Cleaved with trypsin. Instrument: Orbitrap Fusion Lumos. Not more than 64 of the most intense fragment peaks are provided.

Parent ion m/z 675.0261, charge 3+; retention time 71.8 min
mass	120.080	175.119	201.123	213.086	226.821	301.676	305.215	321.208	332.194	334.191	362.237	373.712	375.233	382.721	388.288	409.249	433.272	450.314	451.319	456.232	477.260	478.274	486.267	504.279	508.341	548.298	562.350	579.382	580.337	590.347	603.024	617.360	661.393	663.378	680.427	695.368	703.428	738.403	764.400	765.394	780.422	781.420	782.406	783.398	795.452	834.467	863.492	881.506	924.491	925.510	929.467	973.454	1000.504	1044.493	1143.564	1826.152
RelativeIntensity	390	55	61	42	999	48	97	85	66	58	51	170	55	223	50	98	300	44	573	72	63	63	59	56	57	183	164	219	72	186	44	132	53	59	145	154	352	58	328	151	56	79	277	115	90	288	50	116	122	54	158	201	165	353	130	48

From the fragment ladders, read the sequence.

Precursor: m/z 675.0261; charge: 3+; neutral mass: 2022.056 Da.

The y series is read from the C-terminus and starts from water plus a proton (19.018):
y1 451.319: +432.301 = K(+304.21)
y2 579.382: +128.063 = Q
y3 680.427: +101.045 = T
y4 795.452: +115.025 = D
y5 924.491: +129.039 = E
Intact peptide (MH+) less the final y ion: 1098.57 = an unassigned stretch

b ions in order from the N-terminus, measured from a proton (1.007):
b1 362.237: +361.230 = G with the terminal +304.21
b2 433.272: +71.035 = A
b3 548.298: +115.026 = perhaps D
b4 695.368: +147.070 = F
b5 782.406: +87.038 = S
b6 929.467: +147.061 = F
b7 1000.504: +71.037 = A

The complement of y 924.491 lies 99.08 from b 1000.504: V

Sequence with mass gaps: [TMTpro]-GA<gap 115.026>FSFAVEDTQK[TMTpro].

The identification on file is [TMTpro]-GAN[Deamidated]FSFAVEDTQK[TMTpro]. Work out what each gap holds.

115.026 = N[Deamidated] (calculated 115.027)
Calculated mass 2022.056 Da; observed 2022.056 Da.

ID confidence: 99%
Fragment matches: y1 451.319, immonium F 120.080, b5-H2O 764.400, b2 433.272, b5 782.406, y2 579.382, b3 548.298, b7 1000.504, y2-NH3 562.350, b6 929.467, b4 695.368, y3 680.427, y5 924.491, whole tag 305.215, y4 795.452, b1 362.237